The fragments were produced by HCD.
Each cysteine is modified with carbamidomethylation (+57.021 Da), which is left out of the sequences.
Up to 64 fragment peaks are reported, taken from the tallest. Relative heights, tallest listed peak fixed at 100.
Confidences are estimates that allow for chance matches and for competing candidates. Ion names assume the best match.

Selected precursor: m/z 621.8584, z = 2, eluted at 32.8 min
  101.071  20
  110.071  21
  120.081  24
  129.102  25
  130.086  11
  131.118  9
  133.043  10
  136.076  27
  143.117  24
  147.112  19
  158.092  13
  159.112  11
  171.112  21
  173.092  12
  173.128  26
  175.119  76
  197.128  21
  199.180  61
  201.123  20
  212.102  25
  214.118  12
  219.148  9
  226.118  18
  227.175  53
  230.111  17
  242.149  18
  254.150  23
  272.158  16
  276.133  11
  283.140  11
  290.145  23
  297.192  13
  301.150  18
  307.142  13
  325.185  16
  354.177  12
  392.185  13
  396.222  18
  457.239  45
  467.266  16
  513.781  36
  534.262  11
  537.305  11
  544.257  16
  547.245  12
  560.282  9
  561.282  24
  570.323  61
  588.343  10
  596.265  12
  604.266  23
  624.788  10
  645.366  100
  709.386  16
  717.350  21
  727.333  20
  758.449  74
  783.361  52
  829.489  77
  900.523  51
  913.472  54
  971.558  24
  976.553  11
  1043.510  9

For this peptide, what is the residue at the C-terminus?
Arginine [R].

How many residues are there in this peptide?
Number of residues: 13.

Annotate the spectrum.
y1	175.119
y5	588.343
y6	645.366
y7	758.449
y8	829.489
y9	900.523
y10	971.558
b2	171.112
b3	272.158
y1-NH3	158.092
b3-H2O	254.150
b4-H2O	325.185
b5-H2O	396.222
a2	143.117
GTA-H2O internal	212.102
AAA internal	214.118
GTA internal	230.111
ALG internal	242.149
SNV-H2O internal	283.140
SNV internal	301.150

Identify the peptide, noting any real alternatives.
LGTAAALGSNVIR (almost certain, 99%)